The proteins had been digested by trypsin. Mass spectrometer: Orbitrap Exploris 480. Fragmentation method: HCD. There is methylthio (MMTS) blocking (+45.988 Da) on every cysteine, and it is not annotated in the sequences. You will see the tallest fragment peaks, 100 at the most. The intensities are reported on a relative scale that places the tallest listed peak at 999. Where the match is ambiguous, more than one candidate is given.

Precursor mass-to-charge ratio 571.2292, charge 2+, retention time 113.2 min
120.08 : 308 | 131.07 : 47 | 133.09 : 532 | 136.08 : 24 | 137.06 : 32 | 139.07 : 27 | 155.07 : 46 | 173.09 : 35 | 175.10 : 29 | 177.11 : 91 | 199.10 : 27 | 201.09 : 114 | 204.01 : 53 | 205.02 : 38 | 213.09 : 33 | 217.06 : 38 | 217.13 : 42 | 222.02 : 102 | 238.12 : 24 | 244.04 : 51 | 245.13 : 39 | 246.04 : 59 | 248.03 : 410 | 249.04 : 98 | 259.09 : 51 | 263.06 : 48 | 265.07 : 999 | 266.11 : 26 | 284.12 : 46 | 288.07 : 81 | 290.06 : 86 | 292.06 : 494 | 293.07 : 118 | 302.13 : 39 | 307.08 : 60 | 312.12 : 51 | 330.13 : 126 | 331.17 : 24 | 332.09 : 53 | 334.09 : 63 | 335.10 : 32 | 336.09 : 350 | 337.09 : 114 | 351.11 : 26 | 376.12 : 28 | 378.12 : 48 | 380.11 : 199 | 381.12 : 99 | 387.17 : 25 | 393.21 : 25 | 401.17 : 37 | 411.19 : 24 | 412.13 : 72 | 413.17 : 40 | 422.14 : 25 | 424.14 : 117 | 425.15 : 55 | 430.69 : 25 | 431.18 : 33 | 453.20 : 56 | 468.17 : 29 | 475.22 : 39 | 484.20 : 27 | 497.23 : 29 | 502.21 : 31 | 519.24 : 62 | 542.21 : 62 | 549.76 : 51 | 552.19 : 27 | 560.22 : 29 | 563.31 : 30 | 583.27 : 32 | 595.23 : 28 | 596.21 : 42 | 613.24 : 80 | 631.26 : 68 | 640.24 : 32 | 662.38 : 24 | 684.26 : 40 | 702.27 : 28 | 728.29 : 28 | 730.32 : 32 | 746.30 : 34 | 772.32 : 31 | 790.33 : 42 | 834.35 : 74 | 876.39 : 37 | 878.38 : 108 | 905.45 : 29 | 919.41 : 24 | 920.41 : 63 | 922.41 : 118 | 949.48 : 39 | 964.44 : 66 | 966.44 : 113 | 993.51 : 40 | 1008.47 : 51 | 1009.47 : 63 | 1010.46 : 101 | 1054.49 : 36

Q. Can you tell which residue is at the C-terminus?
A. C = cysteine.

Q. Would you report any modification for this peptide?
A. No modification to report.

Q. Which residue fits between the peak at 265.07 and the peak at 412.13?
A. That is a gap of 147.06, so it matches phenylalanine (F) (residue mass 147.07).

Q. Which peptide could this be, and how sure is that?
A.
1. ETAEEAVFPC, probability 99%

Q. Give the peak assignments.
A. 120.08: imm(F), 213.09: b2-18, 265.07: y2, 284.12: b3-18, 302.13: b3, 312.12: internal-AEE-18, 330.13: internal-AEE, 401.17: internal-AEEA, 412.13: y3, 413.17: b4-18, 542.21: b5-18, 560.22: b5, 613.24: b6-18, 631.26: b6, 730.32: b7